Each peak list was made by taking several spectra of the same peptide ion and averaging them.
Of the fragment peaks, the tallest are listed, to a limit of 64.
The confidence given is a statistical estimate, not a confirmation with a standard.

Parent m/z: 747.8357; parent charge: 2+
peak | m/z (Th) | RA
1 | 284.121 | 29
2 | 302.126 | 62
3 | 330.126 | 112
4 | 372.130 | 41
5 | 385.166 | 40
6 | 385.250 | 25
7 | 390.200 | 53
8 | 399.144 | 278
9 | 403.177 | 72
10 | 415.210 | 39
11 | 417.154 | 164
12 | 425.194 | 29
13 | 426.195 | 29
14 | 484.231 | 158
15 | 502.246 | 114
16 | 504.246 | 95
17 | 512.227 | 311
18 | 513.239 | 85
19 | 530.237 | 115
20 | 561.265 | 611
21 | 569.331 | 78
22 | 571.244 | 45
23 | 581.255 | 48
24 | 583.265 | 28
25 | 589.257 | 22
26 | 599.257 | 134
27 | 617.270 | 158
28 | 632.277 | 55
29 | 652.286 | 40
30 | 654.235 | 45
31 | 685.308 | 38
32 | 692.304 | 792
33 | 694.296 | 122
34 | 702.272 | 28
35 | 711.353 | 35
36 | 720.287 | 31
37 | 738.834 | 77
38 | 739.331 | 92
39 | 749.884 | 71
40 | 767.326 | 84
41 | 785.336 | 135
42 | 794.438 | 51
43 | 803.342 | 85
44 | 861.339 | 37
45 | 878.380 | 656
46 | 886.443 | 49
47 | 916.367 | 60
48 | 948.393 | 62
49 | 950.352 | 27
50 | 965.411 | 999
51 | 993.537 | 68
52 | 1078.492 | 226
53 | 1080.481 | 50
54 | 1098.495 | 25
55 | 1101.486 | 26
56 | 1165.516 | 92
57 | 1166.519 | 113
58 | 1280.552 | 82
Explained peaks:
390.200	y3
504.246	y4
561.265	y5
692.304	y6
878.380	y7
965.411	y8
1078.492	y9
1165.516	y10
583.265	y10^2+
1280.552	y11
330.126	b3
417.154	b4
530.237	b5
617.270	b6
803.342	b7
948.393	y8-NH3
399.144	b4-H2O
512.227	b5-H2O
599.257	b6-H2O
785.336	b7-H2O
916.367	b8-H2O
302.126	a3
502.246	a5
403.177	int DSLS
415.210	int VDSL
513.239	b5-H2O M+1
1166.519	y10 M+1
ID: DVDSLSWMGNNTR [99%]
Mods: none | Molecular formula: C61H95N19O23S | Residues the ladder does not order: D1-V2, N11-R13

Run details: The sample was prepared from Zea mays. Fragmentation | CID.